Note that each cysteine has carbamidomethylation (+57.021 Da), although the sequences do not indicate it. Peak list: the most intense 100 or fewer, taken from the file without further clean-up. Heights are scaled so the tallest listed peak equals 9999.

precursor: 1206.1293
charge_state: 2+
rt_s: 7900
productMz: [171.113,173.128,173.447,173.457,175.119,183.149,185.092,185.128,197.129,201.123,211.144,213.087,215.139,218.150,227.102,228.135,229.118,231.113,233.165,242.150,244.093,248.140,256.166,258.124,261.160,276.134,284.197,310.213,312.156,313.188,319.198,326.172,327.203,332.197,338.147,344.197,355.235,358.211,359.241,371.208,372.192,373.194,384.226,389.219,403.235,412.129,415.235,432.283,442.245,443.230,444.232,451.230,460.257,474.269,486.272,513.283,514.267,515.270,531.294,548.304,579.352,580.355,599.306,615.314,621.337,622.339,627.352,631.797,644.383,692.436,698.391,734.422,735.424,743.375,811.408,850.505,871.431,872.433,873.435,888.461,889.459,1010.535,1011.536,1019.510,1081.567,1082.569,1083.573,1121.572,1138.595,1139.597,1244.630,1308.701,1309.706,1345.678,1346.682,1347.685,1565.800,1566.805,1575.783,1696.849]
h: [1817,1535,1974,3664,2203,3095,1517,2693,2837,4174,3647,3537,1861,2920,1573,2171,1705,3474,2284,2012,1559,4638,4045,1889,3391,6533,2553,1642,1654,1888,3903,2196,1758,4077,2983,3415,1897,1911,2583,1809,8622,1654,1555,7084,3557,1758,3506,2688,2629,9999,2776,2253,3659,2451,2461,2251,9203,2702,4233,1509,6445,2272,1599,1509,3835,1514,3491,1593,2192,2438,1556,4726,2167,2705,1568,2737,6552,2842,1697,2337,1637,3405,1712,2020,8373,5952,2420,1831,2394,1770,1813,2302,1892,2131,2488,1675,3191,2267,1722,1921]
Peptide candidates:
* QFLAALAMGAEGIQCGTIFLTAK, confident, 99%
Modified residues: only the fixed ones
Elemental formula: C108H175N27O31S2
Theoretical neutral mass: 2410.2389 Da
Error: +2.1 ppm
Matched intensity: 48%
From protein: Putative enoyl-[acyl-carrier-protein] reductase II (fabI, D5RC53)
Residues: 177-199
Protein's organism: Fusobacterium nucleatum
Order not fixed by the main ion series: Q1-F2, G9-E11, G12-I13, G16-T17, A22-K23
Ions assigned: 443.230 b4-NH3, 514.267 b5-NH3, 372.192 b3-NH3, 389.219 b3, 276.134 b2, 579.352 y5, 248.140 a2, 531.294 b5, 201.123 y2-NH3, 332.197 internal-FLA, 256.166 internal-LAA, 319.198 y3, 460.257 b4, 403.235 internal-FLAA, 627.352 b6-NH3, 1010.535 y9, 1565.800 y15, 218.150 y2, 444.232 b4-NH3 M+1, 850.505 y8, 515.270 b5-NH3 M+1, 432.283 y4, 442.245 b4-H2O, 692.436 y6, 1138.595 y10, 1308.701 y12, 580.355 y5 M+1, 1566.805 y15 M+1, 513.283 b5-H2O, 644.383 b6, 1696.849 y16, 1309.706 y12 M+1, 258.124 b2-H2O, 1121.572 y10-NH3, 371.208 b3-H2O, 1139.597 y10 M+1, 327.203 internal-AALA, 1011.536 y9 M+1, 373.194 internal-LAMG, 698.391 b7-NH3

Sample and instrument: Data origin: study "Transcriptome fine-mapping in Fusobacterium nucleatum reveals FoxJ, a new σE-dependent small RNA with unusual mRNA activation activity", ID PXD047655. The origin of the sample is Fusobacterium nucleatum subsp. nucleatum ATCC 23726. Experimental condition: strain: ATCC 23726; material: cells; genome: NZ_CP028109.1. Peptides were produced with trypsin as the protease. Instrument: Orbitrap Fusion (fragmentation by HCD).